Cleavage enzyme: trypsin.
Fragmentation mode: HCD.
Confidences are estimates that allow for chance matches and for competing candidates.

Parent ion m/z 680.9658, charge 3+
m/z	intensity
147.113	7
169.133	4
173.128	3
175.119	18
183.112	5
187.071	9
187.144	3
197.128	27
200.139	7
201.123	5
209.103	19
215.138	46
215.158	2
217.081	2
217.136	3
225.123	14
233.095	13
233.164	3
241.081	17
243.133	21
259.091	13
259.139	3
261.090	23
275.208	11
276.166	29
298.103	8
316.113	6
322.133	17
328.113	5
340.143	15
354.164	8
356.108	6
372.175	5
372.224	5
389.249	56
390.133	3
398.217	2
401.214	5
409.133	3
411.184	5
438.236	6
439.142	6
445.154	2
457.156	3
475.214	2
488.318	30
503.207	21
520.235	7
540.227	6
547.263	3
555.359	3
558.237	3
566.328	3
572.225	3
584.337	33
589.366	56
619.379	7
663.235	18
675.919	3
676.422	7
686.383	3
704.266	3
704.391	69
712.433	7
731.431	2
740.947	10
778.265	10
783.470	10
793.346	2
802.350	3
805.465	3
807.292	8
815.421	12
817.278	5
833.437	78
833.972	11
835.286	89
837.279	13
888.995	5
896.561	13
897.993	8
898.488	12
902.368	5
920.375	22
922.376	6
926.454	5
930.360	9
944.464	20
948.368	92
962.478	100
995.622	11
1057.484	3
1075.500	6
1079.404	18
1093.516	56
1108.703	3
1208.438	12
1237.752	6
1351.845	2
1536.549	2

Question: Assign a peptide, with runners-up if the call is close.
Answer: HAMYC(+57.02)N(+0.98)GLMEEDTVLTR - high

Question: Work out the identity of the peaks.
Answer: y(8)+ 962.478 | b(8)+ 948.368 | b(7)+ 835.286 | y(7)+ 833.437 | y(6)+ 704.391 | y(5)+ 589.366 | y(9)+ 1093.516 | y(3)+ 389.249 | LT internal 215.138 | y(4)+ 488.318 | y(2)+ 276.166 | LT-H2O internal 197.128 | ME internal 261.090 | a(8)+ 920.375 | b(4)+ 503.207 | y(8)-H2O+ 944.464 | b(2)+ 209.103 | b(9)+ 1079.404 | b(5)+ 663.235 | y(1)+ 175.119 | EE-H2O internal 241.081 | b(3)-H2O+ 322.133 | b(3)+ 340.143 | ME-CO internal 233.095 | EE internal 259.091 | y(7)-H2O+ 815.421 | b(6)+ 778.265 | b(8)-H2O+ 930.360 | a(7)+ 807.292 | y(9)-H2O+ 1075.500 | TV-H2O internal 183.112 | b(7)-H2O+ 817.278 | TV internal 201.123 | y(3)-NH3+ 372.224 | y(6)-H2O+ 686.383 | MEE internal 390.133 | y(2)-NH3+ 259.139 | y(9)++ 547.263 | LT-CO internal 187.144 | TV-CO internal 173.128 | DT internal 217.081 | a(4)+ 475.214 | b(13)-NH3+ 1536.549

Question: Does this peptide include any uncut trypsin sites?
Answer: Zero.

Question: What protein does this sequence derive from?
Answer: BRCA1-A complex subunit RAP80 (UIMC1, Q96RL1), residues 520 to 536.